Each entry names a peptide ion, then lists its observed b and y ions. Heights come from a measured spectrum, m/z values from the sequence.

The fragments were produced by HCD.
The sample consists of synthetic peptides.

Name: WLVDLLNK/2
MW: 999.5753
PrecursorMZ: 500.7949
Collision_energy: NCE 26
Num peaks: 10
147.113 3 y1
261.156 11 y2
300.171 29 b2
374.240 8 y3
399.239 2 b3
487.324 10 y4
514.266 1 b4
602.351 23 y5
701.419 100 y6
814.503 32 y7

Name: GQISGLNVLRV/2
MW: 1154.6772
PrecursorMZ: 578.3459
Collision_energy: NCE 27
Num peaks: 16
186.087 80 b2
274.187 8 y2
299.171 13 b3
386.203 5 b4
387.271 9 y3
429.264 1 y8²⁺
443.225 2 b5
485.806 6 y9²⁺
486.340 5 y4
556.309 2 b6
600.383 19 y5
713.467 8 y6
769.420 1 b8
770.488 37 y7
857.520 100 y8
970.604 44 y9

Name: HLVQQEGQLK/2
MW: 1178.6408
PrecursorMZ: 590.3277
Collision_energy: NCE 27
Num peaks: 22
147.113 13 y1
251.150 84 b2
260.197 9 y2
350.219 16 b3
368.193 3 b6²⁺
388.255 1 y3
396.704 2 b7²⁺
445.277 11 y4
460.733 2 b8²⁺
478.277 7 b4
517.275 2 b9²⁺
521.798 3 y9²⁺
574.320 6 y5
606.336 5 b5
702.378 8 y6
735.378 8 b6
792.400 2 b7
830.437 24 y7
920.458 16 b8
929.505 100 y8
1033.542 10 b9
1042.589 27 y9

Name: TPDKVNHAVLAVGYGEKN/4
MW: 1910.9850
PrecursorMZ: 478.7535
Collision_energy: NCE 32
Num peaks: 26
133.061 8 y1
199.108 9 b2
224.114 4 y4²⁺
261.156 38 y2
305.645 14 y5²⁺
314.135 5 b3
334.156 3 y6²⁺
383.690 1 y7²⁺
390.198 8 y3
396.704 11 b7²⁺
432.222 86 b8²⁺
447.220 85 y4
481.756 100 b9²⁺
489.265 4 b14³⁺
508.272 1 b15³⁺
538.298 80 b10²⁺
573.817 73 b11²⁺
610.283 14 y5
623.351 4 b12²⁺
651.862 6 b13²⁺
667.305 34 y6
766.373 1 y7
792.400 1 b7
863.437 3 b8
962.505 4 b9
1146.627 1 b11

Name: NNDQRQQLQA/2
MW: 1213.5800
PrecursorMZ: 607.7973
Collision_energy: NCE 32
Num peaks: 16
218.114 55 y2
229.093 45 b2
331.198 23 y3
344.120 22 b3
378.673 23 b6²⁺
442.702 62 b7²⁺
472.179 7 b4
499.244 36 b8²⁺
563.273 17 b9²⁺
628.280 20 b5
743.416 20 y6
756.338 39 b6
871.474 34 y7
884.397 100 b7
986.501 50 y8
997.481 99 b8

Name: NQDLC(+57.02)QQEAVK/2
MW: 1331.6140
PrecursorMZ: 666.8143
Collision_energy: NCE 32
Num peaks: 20
147.113 33 y1
243.109 60 b2
246.181 18 y2
317.218 21 y3
358.136 52 b3
431.708 6 y7²⁺
446.261 23 y4
471.220 11 b4
488.250 4 y8²⁺
574.320 25 y5
609.793 2 y10²⁺
631.250 2 b5
702.378 37 y6
759.309 1 b6
862.409 87 y7
887.368 2 b7
975.493 52 y8
1016.410 1 b8
1087.447 1 b9
1090.520 100 y9

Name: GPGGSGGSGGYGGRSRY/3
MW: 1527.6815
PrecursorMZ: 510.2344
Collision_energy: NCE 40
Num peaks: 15
155.081 28 b2
212.103 13 b3
269.124 4 b4
338.182 1 y2
348.183 2 y6²⁺
356.156 1 b5
425.214 4 y3
458.225 2 y8²⁺
486.736 5 y9²⁺
530.252 5 y10²⁺
558.763 10 y11²⁺
587.273 29 y12²⁺
630.789 22 y13²⁺
659.300 30 y14²⁺
687.811 100 y15²⁺

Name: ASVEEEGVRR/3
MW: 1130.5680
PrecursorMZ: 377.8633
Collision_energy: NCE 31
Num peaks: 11
159.076 13 b2
175.119 31 y1
244.159 13 y4²⁺
308.680 16 y5²⁺
373.201 30 y6²⁺
437.723 100 y7²⁺
487.257 85 y8²⁺
530.773 78 y9²⁺
616.353 3 y5
745.395 3 y6
874.438 2 y7

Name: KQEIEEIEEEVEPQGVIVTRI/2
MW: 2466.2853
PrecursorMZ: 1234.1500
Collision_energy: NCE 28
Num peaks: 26
257.161 6 b2
288.203 6 y2
386.203 12 b3
389.251 12 y3
488.319 15 y4
499.287 12 b4
601.403 21 y5
628.330 15 b5
700.472 3 y6
757.373 18 b6
757.493 9 y7
870.457 32 b7
885.552 3 y8
982.604 100 y9
999.499 18 b8
1111.647 38 y10
1128.542 15 b9
1168.603 6 b20²⁺
1170.102 3 y20²⁺
1210.715 18 y11
1257.584 12 b10
1339.758 12 y12
1356.653 15 b11
1468.801 9 y13
1485.696 15 b12
1597.843 6 y14